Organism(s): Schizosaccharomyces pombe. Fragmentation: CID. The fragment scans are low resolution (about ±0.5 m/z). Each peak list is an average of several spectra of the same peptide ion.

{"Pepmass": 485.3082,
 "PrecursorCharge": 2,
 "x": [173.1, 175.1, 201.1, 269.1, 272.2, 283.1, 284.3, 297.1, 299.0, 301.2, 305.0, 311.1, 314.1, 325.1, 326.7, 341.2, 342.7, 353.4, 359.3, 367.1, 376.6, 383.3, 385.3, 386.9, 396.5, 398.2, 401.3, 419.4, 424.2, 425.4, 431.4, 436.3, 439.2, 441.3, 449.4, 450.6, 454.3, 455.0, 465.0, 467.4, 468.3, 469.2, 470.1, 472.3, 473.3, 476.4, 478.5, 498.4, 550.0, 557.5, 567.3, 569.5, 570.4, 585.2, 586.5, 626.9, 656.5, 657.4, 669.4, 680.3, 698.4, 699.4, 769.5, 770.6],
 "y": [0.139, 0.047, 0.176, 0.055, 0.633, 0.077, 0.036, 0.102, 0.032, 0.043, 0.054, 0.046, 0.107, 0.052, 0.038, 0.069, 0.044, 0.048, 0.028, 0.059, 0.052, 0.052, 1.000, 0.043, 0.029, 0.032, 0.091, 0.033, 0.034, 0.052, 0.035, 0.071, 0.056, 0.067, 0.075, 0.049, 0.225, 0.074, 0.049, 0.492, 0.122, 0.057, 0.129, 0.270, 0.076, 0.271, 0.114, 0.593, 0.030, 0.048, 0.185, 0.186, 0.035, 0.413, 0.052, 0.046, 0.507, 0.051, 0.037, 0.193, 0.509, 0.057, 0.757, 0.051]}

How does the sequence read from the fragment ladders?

Precursor m/z = 485.3082, charge = 2+, neutral mass = 968.602 Da.

y ladder as read from the C-terminus, with water plus a proton (19.018) as the base:
y1 175.1: +156.1 = R
y2 272.2: +97.1 = P
y3 385.3: +113.1 = L/I
y4 498.4: +113.1 = L/I
y5 569.5: +71.1 = A
y6 656.5: +87.0 = S
y7 769.5: +113.0 = L/I
MH+ minus the last y ion: 200.1 = perhaps A + E, or C + P, or L/I + S, or T + V (order unknown)

Starting from a proton (1.007), the b series reads from the N-terminus:
b2 201.1: +200.1 = perhaps A + E, or C + P, or L/I + S, or T + V (order unknown)
b3 314.1: +113.0 = L/I
b4 401.3: +87.2 = S
b5 472.3: +71.0 = A
b7 698.4: +226.1 = perhaps E + P, or L/I + L/I (order unknown)
From the final b ion to the whole peptide (MH+ minus water): 253.2 = perhaps P + R (order unknown)

Together the steps give <200.1>LSALLPR, with each open stretch written as its mass. Any L could be I.

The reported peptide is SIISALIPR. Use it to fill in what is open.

The gap of 200.1 is SI, calculated 200.116.
Its calculated mass is 968.602 Da, and the precursor gives 968.602.

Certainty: high
Assignments:
175.1  y1
272.2  y2
385.3  y3
498.4  y4
569.5  y5
656.5  y6
769.5  y7
201.1  b2
314.1  b3
401.3  b4
472.3  b5
698.4  b7
383.3  b4-18
454.3  b5-18
567.3  b6-18
173.1  a2
476.4  parent-18(2+)
473.3  b5+i
570.4  y5+i
657.4  y6+i
699.4  b7+i
770.6  y7+i